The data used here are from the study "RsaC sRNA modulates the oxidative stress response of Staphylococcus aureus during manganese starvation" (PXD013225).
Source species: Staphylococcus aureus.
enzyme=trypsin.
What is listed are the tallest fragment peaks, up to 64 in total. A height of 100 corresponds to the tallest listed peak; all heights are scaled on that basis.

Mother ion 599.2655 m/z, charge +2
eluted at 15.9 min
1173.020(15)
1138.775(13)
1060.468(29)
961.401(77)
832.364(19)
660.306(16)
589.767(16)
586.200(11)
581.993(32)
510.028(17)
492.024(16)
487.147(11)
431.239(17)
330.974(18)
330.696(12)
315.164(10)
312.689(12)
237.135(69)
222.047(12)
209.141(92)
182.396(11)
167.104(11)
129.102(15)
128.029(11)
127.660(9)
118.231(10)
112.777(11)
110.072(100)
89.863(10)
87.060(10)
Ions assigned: y3 +QQR at 431.239, y5 +ND at 660.306, y7 +GD at 832.364, y8 +E at 961.401, y9 +V at 1060.468, b2 +HV at 237.135, a2 at 209.141, H immonium at 110.072
Candidate peptides: {"HVEGDNDQQR": "firm"}
Modifications: none
Bond coverage: 5 of 9
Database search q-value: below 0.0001
Species: Staphylococcus aureus
Observed mass: 1196.516 Da